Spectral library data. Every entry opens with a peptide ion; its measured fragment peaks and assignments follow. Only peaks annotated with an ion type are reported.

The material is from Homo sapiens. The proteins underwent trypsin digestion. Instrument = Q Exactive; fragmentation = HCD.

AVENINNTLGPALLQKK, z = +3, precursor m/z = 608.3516
102.0553:6.2 E immonium | 129.1022:28.2 y(1)-H2O
130.0863:5.1 y(1)-NH3 | 141.1021:5.2 int PA-CO
143.1178:100.0 a(2) | 147.1127:11.5 y(1)
169.0973:5.9 int PA | 171.1127:41.0 b(2)
200.1390:7.9 int NI-CO | 216.0981:4.5 int NT
226.0822:6.9 int EN-H2O | 228.1344:10.6 int NI
229.0933:7.0 int NN | 242.1498:4.8 int LQ
244.0928:15.9 int EN | 257.1605:6.0 int QK
275.2078:8.9 y(2) | 312.1299:5.4 int NNT-H2O
330.1406:4.5 int NNT | 399.2656:10.2 y(7)++
403.2659:7.5 y(3) | 427.7766:10.5 y(8)++
516.3502:13.0 y(4) | 591.8638:4.6 y(11)++
629.4349:8.7 y(5) | 640.3716:6.0 y(12)-NH3++
648.8846:12.8 y(12)++ | 700.4714:5.4 y(6)
705.4266:7.4 y(13)++ | 762.4475:8.8 y(14)++
797.5227:29.7 y(7) | 817.9632:8.1 y(15)-H2O++
826.9687:14.0 y(15)++ | 854.5449:70.1 y(8)
967.6283:26.0 y(9) | 1068.6758:12.7 y(10)
1182.7180:8.1 y(11) | 1296.7632:10.4 y(12)
Match probability: 99%

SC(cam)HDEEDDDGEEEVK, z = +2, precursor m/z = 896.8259
102.0551:9.9 E immonium | 110.0714:36.5 H immonium
129.1022:15.6 y(1)-H2O | 130.0862:14.5 y(1)-NH3
147.1126:27.5 y(1) | 187.0709:3.9 int GE
220.0744:3.6 a(2) | 241.0817:3.7 int EE-H2O
246.1811:31.7 y(2) | 248.0697:6.8 b(2)
253.0930:20.0 int HD | 259.0921:8.7 int EE
357.2129:8.7 y(3)-H2O | 367.1180:7.1 b(3)-H2O
375.2231:9.7 y(3) | 385.1283:25.2 b(3)
486.2554:4.4 y(4)-H2O | 500.1552:31.9 b(4)
504.2651:14.1 y(4) | 511.1779:3.9 int HDEE
601.2017:4.1 a(5) | 629.1967:21.3 b(5)
645.1951:8.4 b(11)++ | 690.3287:28.2 y(6)
709.7154:7.8 b(12)++ | 758.2389:16.1 b(6)
764.2884:7.7 y(13)-H2O++ | 773.2928:100.0 y(13)++
774.2349:4.0 b(13)++ | 805.3558:17.1 y(7)
853.3082:10.9 y(14)++ | 873.2651:13.0 b(7)
887.8188:20.4 p-H2O++ | 920.3826:15.4 y(8)
988.2917:12.6 b(8) | 1035.4094:19.4 y(9)
1103.3207:21.1 b(9) | 1146.4464:4.8 y(10)-H2O
1160.3380:8.5 b(10) | 1164.4525:19.5 y(10)
1271.3750:5.3 b(11)-H2O | 1275.4805:8.1 y(11)-H2O
1289.3857:18.0 b(11) | 1293.4943:28.1 y(11)
1408.5204:53.6 y(12) | 1418.4242:14.0 b(12)
1529.4683:5.5 b(13)-H2O | 1545.5792:16.3 y(13)
1547.4690:27.7 b(13) | 1646.5381:8.2 b(14)
Match probability: 99%

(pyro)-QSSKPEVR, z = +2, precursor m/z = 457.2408
112.0870:1.1 R-NH3 immonium | 158.0922:2.0 y(1)-NH3
171.0761:1.3 a(2) | 175.1189:11.5 y(1)
198.1237:6.4 int SK-H2O | 199.1074:1.2 int PE-CO
216.1342:17.6 int SK | 227.1026:3.1 int PE
250.6451:2.6 y(4)++ | 257.1599:1.6 y(2)-NH3
274.1871:30.3 y(2) | 303.1660:1.1 int SSK
314.6918:2.3 y(5)++ | 326.1691:1.7 int PEV
355.1973:1.1 int KPE | 358.2073:1.0 y(6)++
396.1859:1.2 b(4)-H2O | 403.2295:4.5 y(3)
414.1990:2.5 b(4) | 448.2344:4.8 p-H2O++
482.2712:1.1 y(4)-H2O | 483.2546:3.9 y(4)-NH3
500.2818:100.0 y(4) | 511.2486:1.1 b(5)
622.2814:2.3 b(6)-H2O | 628.3774:2.5 y(5)
640.2925:4.3 b(6) | 715.4070:2.0 y(6)
739.3594:1.2 b(7)
Match probability: 99%